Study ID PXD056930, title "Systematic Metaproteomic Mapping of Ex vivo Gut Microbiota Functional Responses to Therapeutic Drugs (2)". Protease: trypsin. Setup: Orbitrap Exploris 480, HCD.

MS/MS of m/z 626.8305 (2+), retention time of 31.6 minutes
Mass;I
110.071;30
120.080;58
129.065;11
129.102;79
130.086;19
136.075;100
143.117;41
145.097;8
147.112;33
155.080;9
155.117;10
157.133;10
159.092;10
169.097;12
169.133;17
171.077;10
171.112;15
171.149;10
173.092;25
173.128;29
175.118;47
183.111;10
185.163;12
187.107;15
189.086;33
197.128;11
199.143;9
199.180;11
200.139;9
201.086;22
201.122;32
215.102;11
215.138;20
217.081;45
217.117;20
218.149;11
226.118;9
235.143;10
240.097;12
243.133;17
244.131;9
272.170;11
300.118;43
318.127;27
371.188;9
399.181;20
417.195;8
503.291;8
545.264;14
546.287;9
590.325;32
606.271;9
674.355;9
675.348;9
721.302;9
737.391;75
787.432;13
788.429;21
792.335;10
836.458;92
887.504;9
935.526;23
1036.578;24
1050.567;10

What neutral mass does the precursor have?
1251.646 Da, i.e. (m/z − 1.00728) × 2.

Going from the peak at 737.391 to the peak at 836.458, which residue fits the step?
The spacing comes out at 99.067. That corresponds to valine (V), residue mass 99.068.

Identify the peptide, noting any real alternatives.
SETVVFSQLSR, high

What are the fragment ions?
836.46: y7; 737.39: y6; 120.08: imm F; 175.12: y1; 217.08: b2; 300.12: b3-H2O; 189.09: a2; 590.33: y5; 318.13: b3; 1036.58: y9; 935.53: y8; 399.18: b4-H2O; 503.29: y4; 417.20: b4

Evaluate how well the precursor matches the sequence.
Calc. m/z 626.8302, error +0.4 ppm.

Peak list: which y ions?
y1, y4, y5, y6, y7, y8 and y9.

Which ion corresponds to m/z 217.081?
Peak at m/z 217.081, assigned b2: the first 2 residues (SE), charge 1+.